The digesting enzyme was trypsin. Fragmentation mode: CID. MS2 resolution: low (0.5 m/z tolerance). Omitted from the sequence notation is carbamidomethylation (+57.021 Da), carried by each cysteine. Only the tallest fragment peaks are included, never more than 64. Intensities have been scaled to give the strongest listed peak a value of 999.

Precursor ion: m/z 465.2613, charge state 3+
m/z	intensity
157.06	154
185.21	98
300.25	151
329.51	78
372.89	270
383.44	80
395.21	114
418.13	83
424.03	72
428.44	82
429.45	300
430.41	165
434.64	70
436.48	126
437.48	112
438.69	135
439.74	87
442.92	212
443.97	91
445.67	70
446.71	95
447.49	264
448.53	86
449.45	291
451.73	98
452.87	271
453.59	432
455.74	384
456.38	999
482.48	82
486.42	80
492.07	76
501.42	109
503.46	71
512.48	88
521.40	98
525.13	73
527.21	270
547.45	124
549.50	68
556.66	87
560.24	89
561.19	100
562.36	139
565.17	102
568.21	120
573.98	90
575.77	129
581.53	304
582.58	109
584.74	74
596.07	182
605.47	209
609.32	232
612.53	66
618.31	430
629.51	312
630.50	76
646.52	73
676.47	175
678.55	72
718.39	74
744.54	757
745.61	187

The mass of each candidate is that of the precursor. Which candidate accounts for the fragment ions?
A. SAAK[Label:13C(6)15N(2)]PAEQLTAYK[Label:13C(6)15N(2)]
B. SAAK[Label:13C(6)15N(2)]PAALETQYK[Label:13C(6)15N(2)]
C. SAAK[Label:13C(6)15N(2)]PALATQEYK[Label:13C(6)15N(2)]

B. Count the b and y ions that match: 5 for A, 10 for B and 7 for C.

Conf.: firm
Peak annotations: y6²⁺ at 395.21, y4 at 547.45, b7 at 605.47, y11²⁺ at 618.31, y5 at 676.47, b8 at 718.39